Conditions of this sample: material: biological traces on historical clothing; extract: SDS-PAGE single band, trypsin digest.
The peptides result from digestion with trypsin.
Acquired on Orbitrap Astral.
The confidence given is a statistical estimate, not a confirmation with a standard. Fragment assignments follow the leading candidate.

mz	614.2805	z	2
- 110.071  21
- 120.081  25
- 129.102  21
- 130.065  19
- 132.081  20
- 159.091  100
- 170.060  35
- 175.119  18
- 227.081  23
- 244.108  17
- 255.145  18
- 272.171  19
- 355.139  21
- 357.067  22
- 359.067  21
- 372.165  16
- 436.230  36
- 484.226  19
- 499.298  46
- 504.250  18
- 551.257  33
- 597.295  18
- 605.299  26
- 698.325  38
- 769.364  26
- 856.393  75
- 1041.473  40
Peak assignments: 120.081 (imm(F)), 159.091 (imm(W)), 175.119 (y1), 244.108 (b2), 355.139 (b3-NH3), 372.165 (b3), 436.230 (y3), 551.257 (y4), 698.325 (y5), 769.364 (y6), 856.393 (y7), 1041.473 (y9)
Match: WGQSAFDNFR
Confidence: firm, 99%
Other possibilities: -
Intensity explained: 56%
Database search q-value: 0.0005